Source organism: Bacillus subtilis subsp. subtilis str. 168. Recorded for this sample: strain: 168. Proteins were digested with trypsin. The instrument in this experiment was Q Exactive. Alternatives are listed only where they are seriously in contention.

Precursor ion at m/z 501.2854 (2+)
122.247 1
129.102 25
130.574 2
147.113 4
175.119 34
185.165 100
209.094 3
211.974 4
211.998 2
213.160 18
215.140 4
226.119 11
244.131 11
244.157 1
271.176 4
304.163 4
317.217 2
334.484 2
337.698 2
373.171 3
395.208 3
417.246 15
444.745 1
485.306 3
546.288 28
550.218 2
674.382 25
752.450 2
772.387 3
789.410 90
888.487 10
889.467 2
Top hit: LVDKELER - 99%
Modifications: none | Monoisotopic mass: 1000.5553 Da | Error: +0.9 ppm | Explained intensity: 83% | Bonds covered: 7 of 7 | Protein match: Fructose-1,6-bisphosphatase class 3 (fbp, Q45597) | Location: 605-612 | Protein's organism: Bacillus subtilis | Neutral mass: 1000.556 Da
Assigned peaks:
* 175.119 = y1
* 185.165 = a2
* 213.160 = b2
* 244.131 = DK internal
* 304.163 = y2
* 337.698 = y5^2+
* 373.171 = DKE internal
* 395.208 = y6^2+
* 417.246 = y3
* 444.745 = y7^2+
* 546.288 = y4
* 674.382 = y5
* 772.387 = y6-NH3
* 789.410 = y6
* 888.487 = y7